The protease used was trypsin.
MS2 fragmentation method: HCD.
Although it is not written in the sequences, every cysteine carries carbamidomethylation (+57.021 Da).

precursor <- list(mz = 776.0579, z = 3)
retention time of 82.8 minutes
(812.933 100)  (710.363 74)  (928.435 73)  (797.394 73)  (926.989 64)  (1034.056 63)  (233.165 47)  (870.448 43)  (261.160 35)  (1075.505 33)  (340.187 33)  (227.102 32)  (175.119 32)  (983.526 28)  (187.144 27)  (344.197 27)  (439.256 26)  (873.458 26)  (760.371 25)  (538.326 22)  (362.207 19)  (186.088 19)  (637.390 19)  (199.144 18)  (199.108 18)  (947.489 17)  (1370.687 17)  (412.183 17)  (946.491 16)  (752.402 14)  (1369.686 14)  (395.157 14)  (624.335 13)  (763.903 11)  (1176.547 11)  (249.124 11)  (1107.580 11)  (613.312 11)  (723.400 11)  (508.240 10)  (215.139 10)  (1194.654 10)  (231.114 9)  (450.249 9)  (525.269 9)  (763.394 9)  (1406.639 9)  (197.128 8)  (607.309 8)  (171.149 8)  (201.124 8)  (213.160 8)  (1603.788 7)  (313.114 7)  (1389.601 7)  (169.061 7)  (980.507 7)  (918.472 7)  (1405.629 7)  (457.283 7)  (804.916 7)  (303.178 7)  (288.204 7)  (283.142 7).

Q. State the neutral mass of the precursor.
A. 2325.152 Da, the result of (m/z minus 1.00728) times 3.

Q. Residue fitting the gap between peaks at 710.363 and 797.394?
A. A gap of 87.031 fits serine (S), residue mass 87.032.

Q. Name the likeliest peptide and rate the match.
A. ANPEIVVVVDNTFMSPYFQR
Certainty: very strong, 99%

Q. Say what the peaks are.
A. {"169.061": "b2-NH3", "175.119": "y1", "186.088": "b2", "283.142": "b3", "303.178": "y2", "340.187": "internal PEI", "395.157": "b4-NH3", "412.183": "b4", "439.256": "internal PEIV", "450.249": "y3", "508.240": "b5-NH3", "525.269": "b5", "538.326": "internal PEIVV", "607.309": "b6-NH3", "613.312": "y4", "624.335": "b6", "637.390": "internal PEIVVV", "710.363": "y5", "723.400": "b7", "797.394": "y6", "928.435": "y7", "1075.505": "y8", "1176.547": "y9", "1405.629": "y11", "1406.639": "y11 M+1"}

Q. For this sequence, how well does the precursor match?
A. Calc. m/z 776.0561, error +2.4 ppm.